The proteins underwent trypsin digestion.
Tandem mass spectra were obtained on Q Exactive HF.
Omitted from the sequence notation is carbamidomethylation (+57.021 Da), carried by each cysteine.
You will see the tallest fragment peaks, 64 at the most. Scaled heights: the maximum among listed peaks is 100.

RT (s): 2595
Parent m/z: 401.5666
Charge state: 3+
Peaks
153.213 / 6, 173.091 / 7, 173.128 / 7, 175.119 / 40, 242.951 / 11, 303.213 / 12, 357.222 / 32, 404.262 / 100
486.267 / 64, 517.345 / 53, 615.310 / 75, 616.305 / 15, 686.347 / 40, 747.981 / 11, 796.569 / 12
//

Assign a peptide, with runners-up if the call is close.
RTVEEAITKR (firm, 99%)

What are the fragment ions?
175.119 → y(1)
303.213 → y(2)
404.262 → y(3)
517.345 → y(4)
357.222 → b(3)
486.267 → b(4)
615.310 → b(5)
686.347 → b(6)

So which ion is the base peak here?
The peak at m/z 404.262 comes from y(3), that is, the last 3 residues (TKR), charge 1+.

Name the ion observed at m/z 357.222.
m/z 357.222 is labelled b(3), which refers to the first 3 residues (RTV), charge 1+.

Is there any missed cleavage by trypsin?
2: after R1 and K9.

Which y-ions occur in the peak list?
y1, y2, y3 and y4.